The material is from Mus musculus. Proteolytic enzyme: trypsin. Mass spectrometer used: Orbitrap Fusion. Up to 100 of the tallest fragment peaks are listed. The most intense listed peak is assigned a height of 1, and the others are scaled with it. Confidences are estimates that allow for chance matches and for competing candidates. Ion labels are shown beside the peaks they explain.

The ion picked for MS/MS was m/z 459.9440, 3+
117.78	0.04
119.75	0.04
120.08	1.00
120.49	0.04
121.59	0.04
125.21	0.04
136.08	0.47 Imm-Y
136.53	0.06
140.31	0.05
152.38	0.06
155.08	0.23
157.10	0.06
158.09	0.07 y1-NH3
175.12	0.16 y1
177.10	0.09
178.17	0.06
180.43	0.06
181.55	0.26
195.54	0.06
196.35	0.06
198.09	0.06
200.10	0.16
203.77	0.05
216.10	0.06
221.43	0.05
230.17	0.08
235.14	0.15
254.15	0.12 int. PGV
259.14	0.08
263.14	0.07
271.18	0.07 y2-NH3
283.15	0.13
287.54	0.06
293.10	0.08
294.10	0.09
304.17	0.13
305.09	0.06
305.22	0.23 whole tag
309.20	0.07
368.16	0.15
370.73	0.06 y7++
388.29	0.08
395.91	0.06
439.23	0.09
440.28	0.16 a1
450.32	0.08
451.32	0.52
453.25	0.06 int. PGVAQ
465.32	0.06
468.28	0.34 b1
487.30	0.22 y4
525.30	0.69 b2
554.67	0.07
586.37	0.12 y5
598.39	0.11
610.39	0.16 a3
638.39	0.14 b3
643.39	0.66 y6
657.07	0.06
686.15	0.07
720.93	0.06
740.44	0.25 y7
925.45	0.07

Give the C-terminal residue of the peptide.
Arginine (R)

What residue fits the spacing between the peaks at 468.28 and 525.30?
The gap amounts to 57.02; the matching residue is glycine (G) at residue mass 57.02.

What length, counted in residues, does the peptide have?
Its length is 10 residues.

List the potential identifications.
[TMTpro]-YGLPGVAQLR 0.99

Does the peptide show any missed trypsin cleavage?
No missed cleavages.